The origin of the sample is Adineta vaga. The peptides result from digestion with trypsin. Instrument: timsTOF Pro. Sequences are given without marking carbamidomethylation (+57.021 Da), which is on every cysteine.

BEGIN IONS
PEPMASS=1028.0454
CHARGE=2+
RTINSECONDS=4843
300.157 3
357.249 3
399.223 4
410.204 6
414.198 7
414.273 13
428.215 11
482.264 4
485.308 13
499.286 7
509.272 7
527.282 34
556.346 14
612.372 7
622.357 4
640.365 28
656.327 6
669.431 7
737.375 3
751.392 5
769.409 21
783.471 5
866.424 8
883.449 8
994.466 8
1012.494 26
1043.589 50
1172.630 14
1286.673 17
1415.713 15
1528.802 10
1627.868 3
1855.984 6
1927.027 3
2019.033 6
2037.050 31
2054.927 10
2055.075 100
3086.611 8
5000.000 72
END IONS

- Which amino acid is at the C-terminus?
  That is lysine (K).

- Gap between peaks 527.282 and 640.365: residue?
  The spacing of 113.083 matches leucine or isoleucine (L/I), whose residue mass is 113.084.

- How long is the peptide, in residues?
  Length: 20 residues.

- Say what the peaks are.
  prec 2055.075 | y10 1043.589 | b6 527.282 | b7 640.365 | b10 1012.494 | b8 769.409 | y12 1286.673 | y13 1415.713 | y11 1172.630 | y6 556.346 | y4 414.273 | y5 485.308 | b5 428.215 | y14 1528.802 | b9 883.449 | b9-NH3 866.424 | a6 499.286 | a7 612.372 | y7 669.431 | b6-H2O 509.272 | b5-H2O 410.204 | y17 1855.984 | y8 783.471 | b8-H2O 751.392 | b7-H2O 622.357 | internal ALDV 399.223 | y3 357.249 | y18 1927.027 | y15 1627.868 | internal ALD 300.157

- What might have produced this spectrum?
  GAALDVLENEPYNLAAGPLK (confidence 99%)